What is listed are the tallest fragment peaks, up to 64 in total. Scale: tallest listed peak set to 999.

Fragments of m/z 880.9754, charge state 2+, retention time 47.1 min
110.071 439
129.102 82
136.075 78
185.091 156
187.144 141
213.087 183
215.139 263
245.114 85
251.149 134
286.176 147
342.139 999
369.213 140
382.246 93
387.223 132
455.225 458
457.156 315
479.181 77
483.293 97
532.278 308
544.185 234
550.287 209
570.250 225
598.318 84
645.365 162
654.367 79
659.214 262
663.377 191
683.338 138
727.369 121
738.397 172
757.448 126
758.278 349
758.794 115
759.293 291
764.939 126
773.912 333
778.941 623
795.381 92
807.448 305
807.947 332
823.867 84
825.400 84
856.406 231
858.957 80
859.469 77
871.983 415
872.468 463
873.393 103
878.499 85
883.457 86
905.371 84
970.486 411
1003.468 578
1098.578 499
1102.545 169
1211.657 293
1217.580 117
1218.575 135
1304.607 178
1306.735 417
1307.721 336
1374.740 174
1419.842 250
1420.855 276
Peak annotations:
342.139 → y3 +HGE
455.225 → y4 +I
570.250 → y5 +D
683.338 → y6 +L
883.457 → y8 +SL
970.486 → y9 +S
1098.578 → y10 +K
1211.657 → y11 +I
1374.740 → y12 +Y
738.397 → y13^2+ +T
773.912 → y14^2+ +A
215.139 → b2 +TL
286.176 → b3 +A
387.223 → b4 +T
550.287 → b5 +Y
663.377 → b6 +I
878.499 → b8 +KS
1306.735 → b12
778.941 → b14^2+ +IH
807.448 → b15^2+ +G
369.213 → b4-18
532.278 → b5-18
645.365 → b6-18
187.144 → a2
871.983 → precursor-18^2+
872.468 → precursor-17^2+
251.149 → internal-IH
110.071 → immonium H
136.075 → immonium Y
807.947 → b15^2+ isotope
Peptide call: TLATYIKSSLLDIHGE [99%]
Modified residues: none; Formula: C79H129N19O26; Calculated monoisotopic mass: 1759.9356 Da; Mass error: +0.4 ppm; Intensity explained: 60%; Cleavages seen: 13 of 15; Neutral mass: 1759.936 Da; Residues the ladder does not order: T1-L2, S9-L10

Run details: The sample: run type: standard. Fragmentation | HCD. No biological sample was used; the peptides were synthesised.